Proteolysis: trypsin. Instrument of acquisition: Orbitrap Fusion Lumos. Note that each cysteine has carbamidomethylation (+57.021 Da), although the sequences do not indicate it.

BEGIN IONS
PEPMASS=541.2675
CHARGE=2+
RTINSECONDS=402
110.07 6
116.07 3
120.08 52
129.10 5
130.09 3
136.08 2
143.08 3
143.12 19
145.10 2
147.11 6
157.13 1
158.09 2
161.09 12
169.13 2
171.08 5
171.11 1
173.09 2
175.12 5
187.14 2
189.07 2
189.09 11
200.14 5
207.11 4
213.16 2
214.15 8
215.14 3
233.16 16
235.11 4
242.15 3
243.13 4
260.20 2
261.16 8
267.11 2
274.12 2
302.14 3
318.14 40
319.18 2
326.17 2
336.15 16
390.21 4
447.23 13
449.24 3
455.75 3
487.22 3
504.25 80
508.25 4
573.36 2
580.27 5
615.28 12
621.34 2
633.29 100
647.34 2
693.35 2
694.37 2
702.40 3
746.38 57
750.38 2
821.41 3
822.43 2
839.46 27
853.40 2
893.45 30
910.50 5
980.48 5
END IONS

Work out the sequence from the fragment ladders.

The precursor ion (m/z 541.2675, charge 2+) has a neutral mass of 1080.520 Da.

Stepping through the y ions from the C-terminus, beginning from water plus a proton (19.018):
y1 175.12: +156.10 = R
y3 319.18: +144.06 = a gap that could be G + S
y4 390.21: +71.03 = A
y5 447.23: +57.02 = G
y6 504.25: +57.02 = G
y7 633.29: +129.04 = E
y8 746.38: +113.09 = L/I
y9 893.45: +147.07 = F
y10 980.48: +87.03 = S
Last y -> MH+ (whole peptide): 101.05 = T

b-ion ladder, read starting at the N-terminus, from a single proton (1.007):
b2 189.09: +188.08 = a gap that could be S + T
b3 336.15: +147.06 = F
b4 449.24: +113.09 = L/I

Partial sequence: TSFLEGGA[144.06 Da]R. L is written for L/I.

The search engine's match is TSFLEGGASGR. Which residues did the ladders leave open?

The gap of 144.06 is SG, calculated 144.053.
Whole peptide: calculated 1080.520 Da, measured 1080.520.

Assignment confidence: 99%
Peak assignments: 120.08 = imm(F); 158.09 = y1-NH3; 161.09 = a2; 171.08 = b2-H2O; 175.12 = y1; 189.09 = b2; 207.11 = int SF-CO; 215.14 = int LE-CO; 233.16 = int FL-CO; 235.11 = int SF; 243.13 = int LE; 261.16 = int FL; 302.14 = y3-NH3; 318.14 = b3-H2O; 319.18 = y3; 336.15 = b3; 390.21 = y4; 447.23 = y5; 449.24 = b4; 487.22 = y6-NH3; 504.25 = y6; 615.28 = y7-H2O; 633.29 = y7; 746.38 = y8; 893.45 = y9; 980.48 = y10